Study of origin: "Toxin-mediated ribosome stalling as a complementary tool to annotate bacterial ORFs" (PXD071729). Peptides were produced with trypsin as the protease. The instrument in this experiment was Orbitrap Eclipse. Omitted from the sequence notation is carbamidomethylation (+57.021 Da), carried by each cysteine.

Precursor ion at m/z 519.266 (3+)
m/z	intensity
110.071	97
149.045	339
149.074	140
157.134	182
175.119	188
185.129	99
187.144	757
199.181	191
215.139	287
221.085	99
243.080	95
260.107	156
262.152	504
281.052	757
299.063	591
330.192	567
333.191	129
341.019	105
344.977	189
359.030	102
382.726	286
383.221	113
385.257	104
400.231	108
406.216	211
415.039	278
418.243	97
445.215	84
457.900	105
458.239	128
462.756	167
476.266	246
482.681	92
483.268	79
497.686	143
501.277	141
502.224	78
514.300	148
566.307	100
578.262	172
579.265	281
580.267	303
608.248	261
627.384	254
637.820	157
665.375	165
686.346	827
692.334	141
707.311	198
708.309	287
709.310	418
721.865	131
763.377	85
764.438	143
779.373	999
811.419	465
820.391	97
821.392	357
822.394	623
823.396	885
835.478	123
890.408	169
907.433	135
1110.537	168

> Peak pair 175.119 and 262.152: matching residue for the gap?
The gap comes to 87.033. The residue that fits is serine (S), residue mass 87.032.

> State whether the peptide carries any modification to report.
No.

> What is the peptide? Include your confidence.
LAPSRPQVVACDSR, high

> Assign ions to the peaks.
ion	m/z
y1	175.119
y2	262.152
y5	608.248
y6	707.311
y11^2+	637.820
y12^2+	686.346
y12^3+	457.900
y13^2+	721.865
b2	185.129
y4-H2O^2+	260.107
a2	157.134
y12^3+ 13C	458.239